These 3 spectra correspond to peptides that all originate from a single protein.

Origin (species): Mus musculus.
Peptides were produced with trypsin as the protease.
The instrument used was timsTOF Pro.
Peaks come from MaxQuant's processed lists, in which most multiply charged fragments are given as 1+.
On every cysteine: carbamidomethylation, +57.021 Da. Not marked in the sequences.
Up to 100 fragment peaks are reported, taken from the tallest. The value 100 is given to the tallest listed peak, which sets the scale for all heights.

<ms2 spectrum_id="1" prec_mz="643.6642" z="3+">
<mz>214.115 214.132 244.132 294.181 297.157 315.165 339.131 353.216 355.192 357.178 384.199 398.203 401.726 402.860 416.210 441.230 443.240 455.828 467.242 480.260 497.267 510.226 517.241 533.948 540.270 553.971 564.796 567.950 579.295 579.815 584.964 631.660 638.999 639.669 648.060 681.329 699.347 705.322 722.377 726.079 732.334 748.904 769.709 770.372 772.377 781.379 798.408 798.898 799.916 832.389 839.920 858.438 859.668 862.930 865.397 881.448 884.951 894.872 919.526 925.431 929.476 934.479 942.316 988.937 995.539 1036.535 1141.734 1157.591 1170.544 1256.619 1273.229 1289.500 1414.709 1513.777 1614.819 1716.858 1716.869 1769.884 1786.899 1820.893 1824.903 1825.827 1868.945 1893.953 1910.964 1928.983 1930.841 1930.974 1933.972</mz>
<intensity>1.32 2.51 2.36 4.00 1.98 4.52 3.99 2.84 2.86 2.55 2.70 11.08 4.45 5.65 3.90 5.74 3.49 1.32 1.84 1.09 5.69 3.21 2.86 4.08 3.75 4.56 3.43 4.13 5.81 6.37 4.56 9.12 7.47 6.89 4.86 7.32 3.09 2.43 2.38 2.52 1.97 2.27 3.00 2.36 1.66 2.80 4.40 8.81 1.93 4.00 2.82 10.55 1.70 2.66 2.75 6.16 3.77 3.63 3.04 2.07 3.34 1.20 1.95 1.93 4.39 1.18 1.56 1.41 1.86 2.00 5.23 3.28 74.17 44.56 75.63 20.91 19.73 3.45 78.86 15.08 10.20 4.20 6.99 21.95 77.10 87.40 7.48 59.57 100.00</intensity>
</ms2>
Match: AAATTVQEYLK(lac)THPGNR
Match confidence: 90%
Annotation: b3 214.115, b4-H2O 297.157, b4 315.165, b5-H2O 398.203, b5 416.210, y7^2 441.230, y4 443.240, b6-H2O 497.267, y9^2 579.295, y6 681.329, y11-NH3^2 699.347, b8 772.377, y13-H2O^2 798.898, y14^2 858.438, y7 881.448, y15-H2O^2 884.951, y16^2 929.476, y9 1157.591, y11 1414.709, y12 1513.777, y13 1614.819, y15-NH3 1769.884, y15 1786.899, p 1928.983

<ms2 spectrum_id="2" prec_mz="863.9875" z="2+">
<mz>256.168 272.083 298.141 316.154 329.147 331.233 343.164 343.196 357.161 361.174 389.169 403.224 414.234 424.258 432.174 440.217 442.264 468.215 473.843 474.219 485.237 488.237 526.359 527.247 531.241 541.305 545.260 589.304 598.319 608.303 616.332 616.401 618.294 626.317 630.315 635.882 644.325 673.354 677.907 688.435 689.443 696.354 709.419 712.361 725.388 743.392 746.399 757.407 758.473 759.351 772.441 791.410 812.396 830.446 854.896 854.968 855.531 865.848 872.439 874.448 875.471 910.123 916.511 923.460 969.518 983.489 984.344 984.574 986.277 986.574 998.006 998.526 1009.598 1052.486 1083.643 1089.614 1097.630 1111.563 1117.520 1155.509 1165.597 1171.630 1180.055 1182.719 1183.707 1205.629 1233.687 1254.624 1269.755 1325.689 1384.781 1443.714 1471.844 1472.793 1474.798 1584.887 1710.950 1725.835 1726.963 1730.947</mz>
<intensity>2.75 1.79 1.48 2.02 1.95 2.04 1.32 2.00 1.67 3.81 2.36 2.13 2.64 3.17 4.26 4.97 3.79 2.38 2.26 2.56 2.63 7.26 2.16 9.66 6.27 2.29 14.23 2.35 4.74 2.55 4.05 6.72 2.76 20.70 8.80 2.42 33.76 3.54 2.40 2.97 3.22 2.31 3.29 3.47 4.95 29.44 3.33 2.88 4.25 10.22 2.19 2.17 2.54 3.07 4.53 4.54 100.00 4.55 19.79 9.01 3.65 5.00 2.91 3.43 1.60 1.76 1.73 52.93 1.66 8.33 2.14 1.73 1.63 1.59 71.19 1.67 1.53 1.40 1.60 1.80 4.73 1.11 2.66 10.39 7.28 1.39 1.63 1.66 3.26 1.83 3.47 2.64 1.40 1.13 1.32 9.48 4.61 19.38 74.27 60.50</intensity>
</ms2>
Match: AAISDSVVEPAAK(hib)AALK
Match confidence: 90%
Annotation: b3 256.168, internal EPA 298.141, y3 331.233, b4 343.196, internal SDSV 389.169, b5-H2O 440.217, b6-H2O 527.247, b6 545.260, a7 616.332, y5 616.401, b7-H2O 626.317, b7 644.325, b8-H2O 725.388, b8 743.392, y7 758.473, p-H2O^2 854.968, y8 855.531, b9 872.439, y9 984.574, y10 1083.643, b12 1111.563, y11 1182.719, y12 1269.755, b13 1325.689, y13 1384.781, y15 1584.887, p 1726.963

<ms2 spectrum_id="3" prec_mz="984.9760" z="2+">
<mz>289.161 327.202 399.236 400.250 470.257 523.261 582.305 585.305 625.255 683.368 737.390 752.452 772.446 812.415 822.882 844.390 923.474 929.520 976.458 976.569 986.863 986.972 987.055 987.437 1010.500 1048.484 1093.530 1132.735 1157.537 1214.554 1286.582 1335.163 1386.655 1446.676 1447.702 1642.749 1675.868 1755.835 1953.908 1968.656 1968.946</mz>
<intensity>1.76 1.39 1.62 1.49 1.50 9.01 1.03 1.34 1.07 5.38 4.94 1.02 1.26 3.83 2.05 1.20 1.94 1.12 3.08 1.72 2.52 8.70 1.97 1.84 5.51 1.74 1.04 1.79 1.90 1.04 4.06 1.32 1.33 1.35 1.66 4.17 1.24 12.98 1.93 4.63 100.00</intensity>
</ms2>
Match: NVLAGEVEM(ox)SWK(hib)SFNR
Match confidence: 90%
Annotation: y2 289.161, b3 327.202, y4 523.261, b7 683.368, y5 737.390, b8 812.415, y6 923.474, p-NH3^2 976.458, y7 1010.500, y8 1157.537, b11-H2O 1214.554, y9 1286.582, b12 1446.676, y13 1642.749, y14 1755.835, p 1968.946

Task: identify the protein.
Villin-1 (Vil1, Q62468).

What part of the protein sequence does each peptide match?
NVLAGEVEMSWKSFNR (147-162), AAISDSVVEPAAKAALK (238-254), AAATTVQEYLKTHPGNR (673-689).

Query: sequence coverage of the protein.
Covered: 50 of 827 residues = 6%.